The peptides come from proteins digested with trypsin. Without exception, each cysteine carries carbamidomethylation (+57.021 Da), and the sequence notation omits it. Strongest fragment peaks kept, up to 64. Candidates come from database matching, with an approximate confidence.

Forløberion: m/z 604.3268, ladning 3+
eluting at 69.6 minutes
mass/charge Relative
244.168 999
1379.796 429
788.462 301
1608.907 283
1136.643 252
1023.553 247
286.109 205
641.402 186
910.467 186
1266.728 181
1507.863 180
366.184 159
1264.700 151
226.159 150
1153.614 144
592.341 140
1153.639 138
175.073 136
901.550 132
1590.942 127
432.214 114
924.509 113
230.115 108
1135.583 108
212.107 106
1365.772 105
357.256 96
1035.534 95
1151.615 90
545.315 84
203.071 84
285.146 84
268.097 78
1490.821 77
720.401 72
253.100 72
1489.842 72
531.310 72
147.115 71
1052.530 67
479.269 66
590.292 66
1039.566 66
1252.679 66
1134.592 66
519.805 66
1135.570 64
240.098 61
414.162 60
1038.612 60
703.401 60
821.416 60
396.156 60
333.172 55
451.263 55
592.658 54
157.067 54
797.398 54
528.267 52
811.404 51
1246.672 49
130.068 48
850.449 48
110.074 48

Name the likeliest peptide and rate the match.
#1 DSTQLLDHLFANVIPK (99%)

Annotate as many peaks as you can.
ion	m/z
immonium H	110.074
y(1)	147.115
a(2)	175.073
int TQ	230.115
y(2)	244.168
b(3)-H2O	286.109
y(3)	357.256
b(4)-H2O	414.162
y(9)^2+	519.805
y(6)	641.402
y(7)	788.462
y(8)	901.550
y(9)	1038.612
y(10)	1153.639
y(11)	1266.728
y(12)	1379.796
y(13)-H2O	1489.842
y(13)-NH3	1490.821
y(13)	1507.863
y(14)	1608.907

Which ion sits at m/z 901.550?
The peak at m/z 901.550 is assigned to y(8), which represents the last 8 residues (LFANVIPK), charge 1+.